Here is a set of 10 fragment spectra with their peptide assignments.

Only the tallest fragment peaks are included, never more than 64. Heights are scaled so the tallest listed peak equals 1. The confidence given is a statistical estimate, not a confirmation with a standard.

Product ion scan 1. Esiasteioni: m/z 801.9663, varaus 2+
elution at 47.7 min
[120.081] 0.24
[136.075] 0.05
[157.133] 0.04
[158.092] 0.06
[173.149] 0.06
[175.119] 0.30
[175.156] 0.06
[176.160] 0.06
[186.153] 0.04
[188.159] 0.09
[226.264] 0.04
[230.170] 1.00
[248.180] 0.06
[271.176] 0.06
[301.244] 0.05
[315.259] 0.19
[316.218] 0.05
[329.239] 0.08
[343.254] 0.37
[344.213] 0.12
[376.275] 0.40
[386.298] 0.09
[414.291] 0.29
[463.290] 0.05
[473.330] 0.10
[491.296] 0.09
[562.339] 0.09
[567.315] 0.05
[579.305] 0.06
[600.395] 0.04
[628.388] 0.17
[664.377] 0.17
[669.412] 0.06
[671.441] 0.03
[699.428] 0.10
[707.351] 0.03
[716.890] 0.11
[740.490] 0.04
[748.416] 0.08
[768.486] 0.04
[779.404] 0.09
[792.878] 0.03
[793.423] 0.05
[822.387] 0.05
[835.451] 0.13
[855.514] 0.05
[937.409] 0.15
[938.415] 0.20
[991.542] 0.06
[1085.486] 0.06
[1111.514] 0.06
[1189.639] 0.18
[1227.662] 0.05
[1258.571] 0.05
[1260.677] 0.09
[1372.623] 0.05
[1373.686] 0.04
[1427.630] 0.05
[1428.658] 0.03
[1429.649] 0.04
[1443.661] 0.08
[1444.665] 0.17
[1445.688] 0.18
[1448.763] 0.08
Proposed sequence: (tmt)-LAPTGVSWADK(tmt), confident, 99%
Elemental formula: C68[13C]8H121N15[15N]2O20
Monoisotopic mass: 1601.9183 Da
Backbone bonds with an ion: 8 of 10
Protein match: S phase cyclin A-associated protein in the endoplasmic reticulum (SCAPER, Q9BY12)
Protein's organism: Homo sapiens
Precursor neutral mass: 1601.918 Da
Matched peaks: tag ion 230.17; a1 315.26; b1 343.25; y1 376.28; a2 386.30; b2 414.29; y3 562.34; b5 669.41; a6 740.49; y4 748.42; b6 768.49; y5 835.45; b7 855.51; y7 991.54; y9 1189.64; b10 1227.66; y10 1260.68

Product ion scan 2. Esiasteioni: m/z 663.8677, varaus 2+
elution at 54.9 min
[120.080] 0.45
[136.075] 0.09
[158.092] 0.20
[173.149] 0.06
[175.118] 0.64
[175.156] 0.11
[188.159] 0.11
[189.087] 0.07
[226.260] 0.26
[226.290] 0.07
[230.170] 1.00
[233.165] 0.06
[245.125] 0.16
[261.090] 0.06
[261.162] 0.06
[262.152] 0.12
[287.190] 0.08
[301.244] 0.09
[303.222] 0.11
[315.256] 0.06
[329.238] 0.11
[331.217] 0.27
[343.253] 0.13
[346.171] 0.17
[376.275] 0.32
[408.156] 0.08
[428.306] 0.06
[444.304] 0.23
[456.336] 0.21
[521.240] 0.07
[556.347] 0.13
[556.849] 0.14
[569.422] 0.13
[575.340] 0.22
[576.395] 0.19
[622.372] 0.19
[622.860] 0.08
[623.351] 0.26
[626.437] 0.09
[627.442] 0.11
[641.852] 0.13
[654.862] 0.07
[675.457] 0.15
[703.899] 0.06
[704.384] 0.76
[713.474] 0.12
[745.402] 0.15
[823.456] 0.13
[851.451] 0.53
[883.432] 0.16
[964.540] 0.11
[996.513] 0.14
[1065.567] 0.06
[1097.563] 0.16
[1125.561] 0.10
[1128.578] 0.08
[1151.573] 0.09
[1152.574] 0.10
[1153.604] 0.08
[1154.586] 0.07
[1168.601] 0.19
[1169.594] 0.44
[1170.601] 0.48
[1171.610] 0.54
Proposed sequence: (tmt)-TLMEFITSR, confident, 99%
Elemental formula: C56[13C]4H100N13[15N]O17S
Monoisotopic mass: 1325.7216 Da
Backbone bonds with an ion: 8 of 8
Protein match: Protein furry homolog-like (FRYL, O94915)
Protein's organism: Homo sapiens
Precursor neutral mass: 1325.721 Da
Matched peaks: Imm-F 120.08; y1-NH3 158.09; y1 175.12; tag ion 230.17; y2-NH3 245.13; y2 262.15; a1 303.22; b1 331.22; y3-NH3 346.17; int(MEF) 408.16; b2 444.30; int(LMEF) 521.24; b3 575.34; y5 623.35; prec-H2O²⁺ 654.86; b4 704.38; a5 823.46; b5 851.45; y7 883.43; b6 964.54; y8 996.51; b7 1065.57

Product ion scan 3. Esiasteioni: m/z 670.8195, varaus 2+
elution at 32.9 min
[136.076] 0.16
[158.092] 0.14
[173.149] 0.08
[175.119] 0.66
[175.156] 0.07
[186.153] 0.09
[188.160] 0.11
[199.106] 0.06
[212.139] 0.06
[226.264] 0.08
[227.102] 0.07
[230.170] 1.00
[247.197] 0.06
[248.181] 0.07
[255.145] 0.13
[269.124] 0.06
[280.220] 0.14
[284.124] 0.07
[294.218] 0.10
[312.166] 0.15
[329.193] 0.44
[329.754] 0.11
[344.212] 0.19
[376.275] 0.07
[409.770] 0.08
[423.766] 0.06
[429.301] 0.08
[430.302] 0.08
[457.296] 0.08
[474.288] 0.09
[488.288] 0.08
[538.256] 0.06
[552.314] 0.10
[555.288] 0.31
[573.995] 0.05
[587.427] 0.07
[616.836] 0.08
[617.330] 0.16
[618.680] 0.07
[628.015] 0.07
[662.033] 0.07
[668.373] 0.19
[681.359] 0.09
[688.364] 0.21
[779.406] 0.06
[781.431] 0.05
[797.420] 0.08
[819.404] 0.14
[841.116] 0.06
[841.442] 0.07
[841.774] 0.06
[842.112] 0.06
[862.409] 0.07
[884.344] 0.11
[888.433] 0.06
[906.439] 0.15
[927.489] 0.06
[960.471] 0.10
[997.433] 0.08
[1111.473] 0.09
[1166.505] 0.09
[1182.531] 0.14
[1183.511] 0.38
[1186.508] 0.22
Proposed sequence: (tmt)-NIC(cam)AMSMER, confident, 99%
Elemental formula: C50[13C]4H94N15[15N]O17S3
Monoisotopic mass: 1339.6250 Da
Backbone bonds with an ion: 7 of 8
Precursor neutral mass: 1339.624 Da
Matched peaks: y1-NH3 158.09; y1 175.12; tag ion 230.17; b1 344.21; a2 429.30; b2 457.30; b3 617.33; b4 688.36; b5 819.40; y7 884.34; b6-H2O 888.43; b6 906.44; y8 997.43; b8 1166.51

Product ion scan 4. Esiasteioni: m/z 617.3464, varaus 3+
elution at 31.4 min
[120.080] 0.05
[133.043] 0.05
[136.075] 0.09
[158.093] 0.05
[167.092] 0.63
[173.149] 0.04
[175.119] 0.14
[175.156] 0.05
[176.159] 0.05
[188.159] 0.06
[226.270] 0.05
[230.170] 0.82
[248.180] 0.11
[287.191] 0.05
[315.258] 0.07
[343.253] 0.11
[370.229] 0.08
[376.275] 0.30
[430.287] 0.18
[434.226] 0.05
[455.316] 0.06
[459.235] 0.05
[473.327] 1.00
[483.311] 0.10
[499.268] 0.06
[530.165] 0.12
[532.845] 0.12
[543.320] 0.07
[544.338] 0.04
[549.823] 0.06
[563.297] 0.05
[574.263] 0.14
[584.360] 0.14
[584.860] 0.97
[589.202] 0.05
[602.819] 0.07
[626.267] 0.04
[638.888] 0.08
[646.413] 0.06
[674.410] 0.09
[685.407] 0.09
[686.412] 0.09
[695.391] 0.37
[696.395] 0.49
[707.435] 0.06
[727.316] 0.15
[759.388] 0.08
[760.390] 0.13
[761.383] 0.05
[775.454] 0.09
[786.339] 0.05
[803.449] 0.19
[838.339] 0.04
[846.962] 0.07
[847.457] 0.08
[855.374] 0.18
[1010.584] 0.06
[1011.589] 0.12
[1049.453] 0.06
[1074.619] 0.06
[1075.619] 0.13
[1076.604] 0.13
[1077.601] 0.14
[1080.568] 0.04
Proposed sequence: (tmt)-NDDPDK(tmt)PSFK(tmt), fairly confident, 90%
Elemental formula: C74[13C]12H135N16[15N]3O25
Monoisotopic mass: 1849.0190 Da
Backbone bonds with an ion: 5 of 9
Protein match: tRNA-uridine aminocarboxypropyltransferase 1 (DTWD1, Q8N5C7)
Protein's organism: Homo sapiens
Precursor neutral mass: 1849.017 Da
Matched peaks: Imm-F 120.08; tag ion 230.17; y1 376.28; b2 459.24; y5²⁺ 532.85; b6-H2O²⁺ 563.30; b3 574.26; y7²⁺ 638.89; y8²⁺ 696.40; y4 707.44; b5 786.34

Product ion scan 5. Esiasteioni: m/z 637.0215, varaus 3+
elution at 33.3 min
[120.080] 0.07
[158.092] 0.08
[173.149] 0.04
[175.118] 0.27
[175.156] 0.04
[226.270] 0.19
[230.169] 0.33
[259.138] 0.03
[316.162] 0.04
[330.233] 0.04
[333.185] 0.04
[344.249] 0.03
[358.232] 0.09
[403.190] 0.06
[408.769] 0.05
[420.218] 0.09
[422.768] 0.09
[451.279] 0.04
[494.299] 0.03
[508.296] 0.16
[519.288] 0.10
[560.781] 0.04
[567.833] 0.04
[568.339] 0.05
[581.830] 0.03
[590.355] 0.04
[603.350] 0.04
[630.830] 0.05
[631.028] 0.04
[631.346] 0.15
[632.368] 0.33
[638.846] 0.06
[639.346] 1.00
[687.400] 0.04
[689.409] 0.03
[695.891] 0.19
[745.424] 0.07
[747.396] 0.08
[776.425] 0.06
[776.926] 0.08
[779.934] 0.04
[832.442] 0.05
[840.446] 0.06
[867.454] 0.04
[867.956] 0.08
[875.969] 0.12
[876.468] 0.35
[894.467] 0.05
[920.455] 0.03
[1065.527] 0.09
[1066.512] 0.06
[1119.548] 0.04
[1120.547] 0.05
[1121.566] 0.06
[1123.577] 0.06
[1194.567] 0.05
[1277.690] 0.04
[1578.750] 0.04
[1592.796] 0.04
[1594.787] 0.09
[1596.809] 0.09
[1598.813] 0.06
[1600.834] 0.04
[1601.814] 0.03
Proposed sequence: (tmt)-QK(tmt)EGNFDIVSGTR, confident, 99%
Elemental formula: C77[13C]8H139N21[15N]2O26
Monoisotopic mass: 1908.0471 Da
Backbone bonds with an ion: 11 of 12
Protein match: Dolichol-phosphate mannosyltransferase subunit 1 (DPM1, O60762)
Protein's organism: Homo sapiens
Precursor neutral mass: 1908.043 Da
Matched peaks: Imm-F 120.08; y1-NH3 158.09; y1 175.12; tag ion 230.17; y2-NH3 259.14; y3-NH3 316.16; a1 330.23; y3 333.19; b1 358.23; y4-NH3 403.19; y4 420.22; b3²⁺ 422.77; b4²⁺ 451.28; b5²⁺ 508.30; y5 519.29; b6²⁺ 581.83; b7-NH3²⁺ 630.83; prec-H2O³⁺ 631.03; prec-NH3³⁺ 631.35; y6 632.37; b7²⁺ 639.35; b8²⁺ 695.89; b9²⁺ 745.42; y7 747.40; y12²⁺ 776.43; y12²⁺ M+1 776.93; b10-H2O²⁺ 779.93; y8-H2O 876.47; y8 894.47; y10 1065.53; y11 1194.57; b7 1277.69

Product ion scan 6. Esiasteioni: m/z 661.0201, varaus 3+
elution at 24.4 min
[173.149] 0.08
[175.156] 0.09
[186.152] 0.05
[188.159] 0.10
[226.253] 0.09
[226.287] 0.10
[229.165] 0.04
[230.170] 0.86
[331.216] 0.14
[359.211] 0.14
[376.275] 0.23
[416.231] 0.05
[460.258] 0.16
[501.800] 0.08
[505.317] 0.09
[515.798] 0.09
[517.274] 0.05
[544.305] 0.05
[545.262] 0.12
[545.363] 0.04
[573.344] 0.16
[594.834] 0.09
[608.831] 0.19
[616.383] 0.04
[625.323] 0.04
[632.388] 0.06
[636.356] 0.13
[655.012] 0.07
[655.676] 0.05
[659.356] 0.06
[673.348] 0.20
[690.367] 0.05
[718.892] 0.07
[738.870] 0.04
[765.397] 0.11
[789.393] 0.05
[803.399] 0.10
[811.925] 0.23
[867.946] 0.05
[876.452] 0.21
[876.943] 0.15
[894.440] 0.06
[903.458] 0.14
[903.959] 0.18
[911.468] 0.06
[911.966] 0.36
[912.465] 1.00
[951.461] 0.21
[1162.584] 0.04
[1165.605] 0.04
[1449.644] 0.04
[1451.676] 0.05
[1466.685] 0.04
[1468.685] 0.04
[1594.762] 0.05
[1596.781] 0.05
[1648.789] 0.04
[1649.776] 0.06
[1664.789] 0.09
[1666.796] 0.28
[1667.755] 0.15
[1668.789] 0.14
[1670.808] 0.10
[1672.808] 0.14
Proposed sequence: (tmt)-EGEQK(tmt)GEEMEK(tmt), confident, 99%
Elemental formula: C75[13C]12H144N17[15N]3O29S
Monoisotopic mass: 1980.0442 Da
Backbone bonds with an ion: 9 of 10
Protein match: Sodium-dependent phosphate transporter 1 (SLC20A1, Q8WUM9)
Protein's organism: Homo sapiens
Precursor neutral mass: 1980.038 Da
Matched peaks: tag ion 230.17; a1 331.22; b1 359.21; y1 376.28; b2 416.23; y2 505.32; b5²⁺ 515.80; a3 517.27; b6²⁺ 544.31; b7²⁺ 608.83; y3 636.36; prec-H2O³⁺ 655.01; y8²⁺ 718.89; b9²⁺ 738.87; y4 765.40; b10²⁺ 803.40; y10²⁺ 811.93; y5 894.44; y6 951.46

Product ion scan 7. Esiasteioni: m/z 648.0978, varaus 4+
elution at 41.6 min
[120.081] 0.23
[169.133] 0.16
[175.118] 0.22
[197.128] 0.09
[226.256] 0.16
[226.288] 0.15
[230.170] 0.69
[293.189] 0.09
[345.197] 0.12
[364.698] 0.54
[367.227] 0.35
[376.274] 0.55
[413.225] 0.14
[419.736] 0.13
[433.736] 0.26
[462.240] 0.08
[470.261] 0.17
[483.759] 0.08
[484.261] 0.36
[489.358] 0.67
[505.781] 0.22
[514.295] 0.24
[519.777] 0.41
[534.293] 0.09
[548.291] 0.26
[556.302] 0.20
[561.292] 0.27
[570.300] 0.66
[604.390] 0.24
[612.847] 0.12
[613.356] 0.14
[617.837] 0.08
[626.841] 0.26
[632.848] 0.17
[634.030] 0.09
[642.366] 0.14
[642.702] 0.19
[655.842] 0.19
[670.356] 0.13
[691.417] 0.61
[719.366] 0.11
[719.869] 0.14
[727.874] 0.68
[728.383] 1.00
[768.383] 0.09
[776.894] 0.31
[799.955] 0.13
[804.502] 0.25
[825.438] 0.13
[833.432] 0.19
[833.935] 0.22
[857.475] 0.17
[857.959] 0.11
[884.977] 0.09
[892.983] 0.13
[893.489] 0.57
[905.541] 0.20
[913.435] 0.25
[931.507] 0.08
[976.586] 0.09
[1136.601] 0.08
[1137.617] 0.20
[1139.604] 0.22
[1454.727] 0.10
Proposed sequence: (tmt)-HFVDPVLNQLQRPPQETGER, confident, 99%
Elemental formula: C111[13C]4H182N33[15N]O34
Monoisotopic mass: 2588.3662 Da
Backbone bonds with an ion: 11 of 19
Protein match: Probable JmjC domain-containing histone demethylation protein 2C (JMJD1C, Q15652)
Protein's organism: Homo sapiens
Precursor neutral mass: 2588.362 Da
Matched peaks: Imm-F 120.08; y1 175.12; tag ion 230.17; b4²⁺ 364.70; b1 367.23; b5²⁺ 413.23; b2 514.30; y18⁴⁺ 519.78; b3 613.36; y11²⁺ 655.84; y12²⁺ 719.87; b4 728.38; y13-NH3²⁺ 768.38; y13²⁺ 776.89; b5 825.44; y14²⁺ 833.43; y14²⁺ M+1 833.94; y8 913.44

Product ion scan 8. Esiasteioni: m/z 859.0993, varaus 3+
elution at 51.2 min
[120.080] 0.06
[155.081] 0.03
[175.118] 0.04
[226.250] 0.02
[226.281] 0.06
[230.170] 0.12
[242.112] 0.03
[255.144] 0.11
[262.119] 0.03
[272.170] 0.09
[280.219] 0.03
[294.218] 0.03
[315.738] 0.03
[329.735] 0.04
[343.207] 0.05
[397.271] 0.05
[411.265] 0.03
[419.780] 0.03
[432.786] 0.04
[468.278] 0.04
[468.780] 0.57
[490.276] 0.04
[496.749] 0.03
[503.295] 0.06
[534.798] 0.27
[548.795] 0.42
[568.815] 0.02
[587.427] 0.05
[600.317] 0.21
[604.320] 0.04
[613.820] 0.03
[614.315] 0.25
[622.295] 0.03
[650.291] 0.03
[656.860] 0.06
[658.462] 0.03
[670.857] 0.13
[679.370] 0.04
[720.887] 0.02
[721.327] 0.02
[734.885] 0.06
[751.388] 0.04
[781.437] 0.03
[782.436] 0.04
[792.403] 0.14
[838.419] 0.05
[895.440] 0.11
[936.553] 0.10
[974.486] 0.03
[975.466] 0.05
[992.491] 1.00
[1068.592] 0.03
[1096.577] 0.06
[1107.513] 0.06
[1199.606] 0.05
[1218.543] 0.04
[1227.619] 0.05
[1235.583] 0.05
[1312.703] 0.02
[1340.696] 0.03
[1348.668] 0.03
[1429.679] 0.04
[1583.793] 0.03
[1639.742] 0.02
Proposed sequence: (tmt)-K(tmt)AYDC(cam)MLQDPGSFNFAPR, confident, 99%
Elemental formula: C109[13C]8H177N27[15N]2O32S2
Monoisotopic mass: 2574.2765 Da
Backbone bonds with an ion: 17 of 17
Protein match: Supervillin (SVIL, O95425)
Protein's organism: Homo sapiens
Precursor neutral mass: 2574.276 Da
Matched peaks: Imm-F 120.08; int(PG) 155.08; y1 175.12; tag ion 230.17; int(PGS) 242.11; y2-NH3 255.14; int(FN) 262.12; y2 272.17; b1²⁺ 294.22; b2²⁺ 329.74; y3 343.21; b3²⁺ 411.27; b4²⁺ 468.78; y4 490.28; y9²⁺ 496.75; b5²⁺ 548.80; b1 587.43; y5 604.32; b6²⁺ 614.32; int(PGSFNF) 650.29; b2 658.46; b7²⁺ 670.86; b8²⁺ 734.89; y6 751.39; b9²⁺ 792.40; y7 838.42; y8 895.44; b4 936.55; y9-H2O 974.49; y9-NH3 975.47; y9 992.49; a5 1068.59; b5 1096.58; y10 1107.51; y11-NH3 1218.54; b6 1227.62; y11 1235.58; a7 1312.70; b7 1340.70; y12 1348.67; b9 1583.79; y14 1639.74

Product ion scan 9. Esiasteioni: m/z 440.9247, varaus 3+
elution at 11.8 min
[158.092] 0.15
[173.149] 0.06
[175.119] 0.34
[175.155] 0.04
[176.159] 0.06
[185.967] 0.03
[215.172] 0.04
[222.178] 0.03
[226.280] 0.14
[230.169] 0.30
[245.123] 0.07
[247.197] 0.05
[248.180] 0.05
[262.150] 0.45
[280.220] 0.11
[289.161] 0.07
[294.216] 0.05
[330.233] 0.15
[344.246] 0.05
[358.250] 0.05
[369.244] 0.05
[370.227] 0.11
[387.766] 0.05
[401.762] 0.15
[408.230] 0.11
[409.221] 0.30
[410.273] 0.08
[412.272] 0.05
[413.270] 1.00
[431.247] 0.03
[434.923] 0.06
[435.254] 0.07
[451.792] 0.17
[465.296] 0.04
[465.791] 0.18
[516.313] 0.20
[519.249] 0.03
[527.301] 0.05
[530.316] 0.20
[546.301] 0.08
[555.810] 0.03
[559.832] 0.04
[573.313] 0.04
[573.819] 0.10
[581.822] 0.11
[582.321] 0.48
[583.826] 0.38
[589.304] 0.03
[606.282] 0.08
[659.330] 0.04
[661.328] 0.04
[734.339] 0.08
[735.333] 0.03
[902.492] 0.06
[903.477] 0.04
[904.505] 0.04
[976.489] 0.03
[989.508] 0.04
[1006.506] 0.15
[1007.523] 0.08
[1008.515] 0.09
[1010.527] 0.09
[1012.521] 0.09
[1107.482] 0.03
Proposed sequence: (tmt)-K(tmt)QSQESR, confident, 99%
Elemental formula: C49[13C]8H99N15[15N]2O18
Monoisotopic mass: 1319.7563 Da
Backbone bonds with an ion: 6 of 6
Protein match: DNA-directed RNA polymerase I subunit RPA34 (POLR1G, O15446)
Protein's organism: Homo sapiens
Precursor neutral mass: 1319.752 Da
Matched peaks: y1-NH3 158.09; y1 175.12; tag ion 230.17; y2-NH3 245.12; y2 262.15; b1²⁺ 294.22; b2²⁺ 358.25; b3²⁺ 401.76; prec-H2O³⁺ 434.92; prec-NH3³⁺ 435.25; b4²⁺ 465.79; y4 519.25; b5²⁺ 530.32; b6²⁺ 573.82; y5 606.28; y6 734.34

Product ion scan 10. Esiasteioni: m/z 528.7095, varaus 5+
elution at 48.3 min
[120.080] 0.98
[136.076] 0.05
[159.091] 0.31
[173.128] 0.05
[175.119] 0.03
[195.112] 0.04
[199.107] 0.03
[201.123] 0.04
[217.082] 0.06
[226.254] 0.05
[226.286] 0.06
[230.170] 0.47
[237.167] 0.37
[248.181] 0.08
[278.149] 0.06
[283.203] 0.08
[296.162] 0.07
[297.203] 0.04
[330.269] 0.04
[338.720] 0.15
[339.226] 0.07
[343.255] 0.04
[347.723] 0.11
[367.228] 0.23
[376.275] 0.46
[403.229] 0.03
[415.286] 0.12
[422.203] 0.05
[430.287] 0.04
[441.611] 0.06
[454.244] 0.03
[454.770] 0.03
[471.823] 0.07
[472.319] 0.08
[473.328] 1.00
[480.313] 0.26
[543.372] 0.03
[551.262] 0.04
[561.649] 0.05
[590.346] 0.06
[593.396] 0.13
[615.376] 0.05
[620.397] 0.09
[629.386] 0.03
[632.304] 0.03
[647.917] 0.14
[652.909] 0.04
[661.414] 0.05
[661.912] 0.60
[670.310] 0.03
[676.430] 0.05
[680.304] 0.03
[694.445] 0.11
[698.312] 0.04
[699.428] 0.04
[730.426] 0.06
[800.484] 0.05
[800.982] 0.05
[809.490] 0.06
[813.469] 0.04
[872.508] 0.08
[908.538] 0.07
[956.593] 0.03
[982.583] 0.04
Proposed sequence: (tmt)-HIITVDGK(tmt)PPTWSEFPK(tmt), confident, 99%
Elemental formula: C116[13C]12H198N25[15N]3O31
Monoisotopic mass: 2638.5091 Da
Backbone bonds with an ion: 10 of 16
Protein match: Fatty acid CoA ligase Acsl3 (ACSL3, O95573)
Protein's organism: Homo sapiens
Precursor neutral mass: 2638.511 Da
Matched peaks: Imm-F 120.08; Imm-W 159.09; int(TV-CO) 173.13; int(PP) 195.11; int(PT) 199.11; int(TV) 201.12; int(SE) 217.08; tag ion 230.17; y2²⁺ 237.17; int(PPT-H2O) 278.15; int(PPT) 296.16; b3²⁺ 297.20; b4-H2O²⁺ 338.72; b4²⁺ 347.72; b1 367.23; y1 376.28; int(GK(tmt)) 415.29; b8³⁺ 441.61; b6²⁺ 454.77; y2 473.33; b2 480.31; b3 593.40; y3 620.40; b8-H2O²⁺ 652.91; b8²⁺ 661.91; b4-H2O 676.43; b4 694.45; int(PPTWSE) 698.31; b11-H2O²⁺ 800.48; b11-NH3²⁺ 800.98; b11²⁺ 809.49; b6 908.54

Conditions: Origin (species): Homo sapiens. The sample: strain: SaOS-2; material: osteosarcoma cells; tmt mix: MST4 overexpression and empty vector control, three replicates each. Enzyme: trypsin. Mass spectrometer Orbitrap Fusion, fragmentation HCD.